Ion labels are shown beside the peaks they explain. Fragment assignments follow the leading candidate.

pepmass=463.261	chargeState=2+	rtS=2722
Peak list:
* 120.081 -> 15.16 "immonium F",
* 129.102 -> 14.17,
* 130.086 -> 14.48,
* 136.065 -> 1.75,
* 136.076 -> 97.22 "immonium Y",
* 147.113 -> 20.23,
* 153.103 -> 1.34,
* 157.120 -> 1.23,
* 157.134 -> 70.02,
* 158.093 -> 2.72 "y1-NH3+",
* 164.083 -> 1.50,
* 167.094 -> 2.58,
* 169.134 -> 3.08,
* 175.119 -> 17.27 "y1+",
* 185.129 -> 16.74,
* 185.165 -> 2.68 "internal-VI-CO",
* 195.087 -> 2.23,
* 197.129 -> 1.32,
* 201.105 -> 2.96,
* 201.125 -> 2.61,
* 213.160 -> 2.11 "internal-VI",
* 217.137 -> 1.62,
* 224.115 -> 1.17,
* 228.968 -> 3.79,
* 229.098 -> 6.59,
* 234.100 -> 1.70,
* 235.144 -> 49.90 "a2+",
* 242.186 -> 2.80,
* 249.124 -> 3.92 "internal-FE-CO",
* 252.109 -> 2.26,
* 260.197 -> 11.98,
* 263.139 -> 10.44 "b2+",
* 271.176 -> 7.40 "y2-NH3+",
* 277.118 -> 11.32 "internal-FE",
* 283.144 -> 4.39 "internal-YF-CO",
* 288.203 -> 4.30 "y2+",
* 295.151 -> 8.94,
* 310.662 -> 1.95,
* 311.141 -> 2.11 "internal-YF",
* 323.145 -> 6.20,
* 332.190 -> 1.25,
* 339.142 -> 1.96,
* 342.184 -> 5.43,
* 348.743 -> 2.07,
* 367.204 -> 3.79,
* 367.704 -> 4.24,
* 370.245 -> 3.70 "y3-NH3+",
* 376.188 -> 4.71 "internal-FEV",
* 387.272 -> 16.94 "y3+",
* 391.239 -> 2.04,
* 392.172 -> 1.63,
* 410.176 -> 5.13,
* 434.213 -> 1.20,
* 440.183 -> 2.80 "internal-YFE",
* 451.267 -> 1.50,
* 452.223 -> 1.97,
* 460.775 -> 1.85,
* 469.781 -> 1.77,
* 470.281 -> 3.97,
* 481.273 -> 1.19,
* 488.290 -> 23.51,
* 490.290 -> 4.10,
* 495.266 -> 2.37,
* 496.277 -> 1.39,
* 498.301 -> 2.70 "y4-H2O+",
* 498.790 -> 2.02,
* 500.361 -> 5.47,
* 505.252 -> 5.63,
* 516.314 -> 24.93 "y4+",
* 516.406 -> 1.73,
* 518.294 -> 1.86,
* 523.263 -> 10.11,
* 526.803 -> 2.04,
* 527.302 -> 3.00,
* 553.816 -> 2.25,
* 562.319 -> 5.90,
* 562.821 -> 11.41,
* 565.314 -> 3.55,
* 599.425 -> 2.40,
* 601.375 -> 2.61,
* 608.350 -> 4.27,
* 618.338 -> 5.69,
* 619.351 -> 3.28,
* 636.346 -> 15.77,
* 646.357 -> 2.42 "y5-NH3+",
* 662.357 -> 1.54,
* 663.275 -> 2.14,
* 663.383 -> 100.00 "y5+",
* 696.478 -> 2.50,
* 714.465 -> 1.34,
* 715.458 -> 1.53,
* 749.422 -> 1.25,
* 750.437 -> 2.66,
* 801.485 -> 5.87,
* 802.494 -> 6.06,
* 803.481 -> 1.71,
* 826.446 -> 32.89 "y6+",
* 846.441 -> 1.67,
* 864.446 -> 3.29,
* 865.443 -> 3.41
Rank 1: VYFEVIR 99%
Molecular formula: C45H68N10O11 | Calculated mass: 924.5069 Da | Explained intensity: 51% | Cleavages seen: 6 of 6

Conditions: Sample conditions: organism: Metallosphaera javensis; material: whole cells; treatment: none (host monoculture). Peptides were generated by digestion with trypsin. Run on Orbitrap Exploris 480, fragmented with HCD.